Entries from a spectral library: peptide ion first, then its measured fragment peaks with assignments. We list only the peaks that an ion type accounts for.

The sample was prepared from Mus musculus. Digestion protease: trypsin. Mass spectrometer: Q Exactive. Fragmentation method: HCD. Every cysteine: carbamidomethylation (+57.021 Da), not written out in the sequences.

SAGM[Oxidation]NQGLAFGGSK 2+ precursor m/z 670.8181
130.086=36 "y1-NH3"
131.082=144 "a2"
141.065=32 "b2-H2O"
147.113=77 "y1"
159.076=116 "b2"
198.088=24 "b3-H2O"
205.064=115 "internal-GM[Oxidation]"
216.098=250 "b3"
216.132=21 "y2-H2O"
234.145=81 "y2"
243.108=34 "internal-NQ"
262.085=39 "internal-M[Oxidation]N"
276.102=23 "internal-AGM[Oxidation]"
291.166=134 "y3"
319.107=60 "internal-GM[Oxidation]N"
330.177=19 "y4-H2O"
345.123=35 "b4-H2O"
348.188=528 "y4"
363.133=146 "b4"
390.144=36 "internal-M[Oxidation]NQ"
413.178=51 "b5-CH4SO"
447.167=45 "internal-GM[Oxidation]NQ"
459.166=30 "b5-H2O"
460.151=57 "b5-NH3"
477.177=59 "b5"
477.241=19 "y5-H2O"
489.757=17 "y10++"
495.257=448 "y5"
541.235=31 "b6-CH4SO"
548.285=16 "y6-H2O"
554.758=35 "y11-NH3++"
559.784=145 "y12-CH4SO++"
563.273=35 "y11++"
566.294=554 "y6"
583.272=50 "y12-NH3++"
588.209=60 "b6-NH3"
591.785=49 "y12++"
605.237=53 "b6"
638.818=75 "prec-CH4SO++"
645.232=46 "b7-NH3"
679.378=156 "y7"
718.387=26 "y8-H2O"
736.399=999 "y8"
758.320=32 "b8-NH3"
846.447=30 "y9-H2O"
847.435=195 "y9-NH3"
864.457=192 "y9"
960.493=18 "y10-H2O"
961.477=93 "y10-NH3"
978.502=519 "y10"
1061.535=19 "y11-CH4SO"
1118.563=76 "y12-CH4SO"
1125.544=24 "y11"
1182.564=85 "y12"
Certainty: 99%

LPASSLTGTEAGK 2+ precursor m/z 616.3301
130.086=109 "y1-NH3"
141.102=195 "internal-PA-CO"
147.113=67 "y1"
169.097=289 "internal-PA"
183.149=297 "a2"
204.133=131 "y2"
211.144=329 "b2"
238.118=147 "internal-PAS-H2O"
256.129=306 "internal-PAS"
275.172=207 "y3"
282.182=65 "b3"
369.214=71 "b4"
428.254=65 "a5"
438.235=64 "b5-H2O"
456.245=89 "b5"
550.783=344 "y12-H2O++"
559.789=999 "y12++"
562.286=232 "y6"
607.327=155 "prec-H2O++"
645.323=57 "y7-H2O"
663.336=399 "y7"
776.418=162 "y8"
863.445=390 "y9"
950.479=717 "y10"
1021.517=778 "y11"
1118.577=215 "y12"
Certainty: 99%

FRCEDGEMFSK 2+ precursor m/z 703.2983
130.086=273 "y1-NH3"
133.043=47 "immonium C(cam)"
147.113=417 "y1"
216.135=206 "y2-H2O"
217.118=31 "y2-NH3"
234.145=854 "y2"
235.106=52 "internal-FS"
287.149=88 "b2-NH3"
304.176=82 "b2"
381.213=360 "y3"
447.672=106 "b7++"
512.254=231 "y4"
513.190=65 "b8++"
565.251=40 "a4"
593.247=77 "b4"
630.243=41 "b10++"
694.291=265 "prec-H2O++"
698.316=237 "y6"
708.278=534 "b5"
765.296=56 "b6"
813.343=46 "y7"
866.346=108 "a7"
894.341=999 "b7"
997.389=221 "a8"
1025.385=941 "b8"
1102.423=106 "y9"
1144.459=430 "a9"
1172.451=634 "b9"
1231.480=101 "a10"
1241.464=107 "b10-H2O"
1259.478=302 "b10"
Certainty: 99%